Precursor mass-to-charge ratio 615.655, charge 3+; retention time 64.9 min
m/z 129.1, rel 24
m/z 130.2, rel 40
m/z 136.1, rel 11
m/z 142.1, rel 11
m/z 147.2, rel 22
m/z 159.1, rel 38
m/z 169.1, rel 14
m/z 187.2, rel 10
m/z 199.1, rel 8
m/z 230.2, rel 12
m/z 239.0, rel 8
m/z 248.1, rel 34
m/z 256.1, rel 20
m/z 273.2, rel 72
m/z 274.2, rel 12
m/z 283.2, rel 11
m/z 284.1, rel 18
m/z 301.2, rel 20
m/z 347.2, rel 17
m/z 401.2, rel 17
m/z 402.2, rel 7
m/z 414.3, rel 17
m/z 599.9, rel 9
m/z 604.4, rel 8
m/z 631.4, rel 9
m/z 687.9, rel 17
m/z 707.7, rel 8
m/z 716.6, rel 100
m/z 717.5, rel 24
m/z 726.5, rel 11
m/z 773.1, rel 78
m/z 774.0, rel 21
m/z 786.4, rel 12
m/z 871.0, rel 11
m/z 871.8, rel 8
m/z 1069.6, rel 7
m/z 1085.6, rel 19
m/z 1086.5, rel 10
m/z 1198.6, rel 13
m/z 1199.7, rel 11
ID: NWLGLNRGDLTEEVTK (high)
Mods: none; Calculated mass: 1843.9428 Da; Intensity explained: 66%; Cleavages seen: 8 of 15; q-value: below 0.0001; From protein: Malate synthase G (glcB, I7FMS9); Observed mass: 1843.943 Da
Annotation:
716.6 y13++
773.1 y14++
273.2 a2
130.2 y1-NH3
159.1 W immonium
248.1 y2
129.1 y1-H2O
147.2 y1
301.2 b2
284.1 b2-NH3
347.2 y3
687.9 y12++
414.3 b3
230.2 y2-H2O
283.2 b2-H2O
631.4 y11++
239.0 y4++

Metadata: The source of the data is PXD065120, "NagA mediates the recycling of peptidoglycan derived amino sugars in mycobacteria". The sample was prepared from Mycolicibacterium smegmatis. Recorded for this sample: material: whole cells; medium: Middlebrook 7H9; time: mid-exponential phase (OD600 0.8); genotype: wild type. The proteins had been digested by trypsin. Mass spectrometer used: Orbitrap Fusion. The fragment scans are low resolution (about ±0.5 m/z).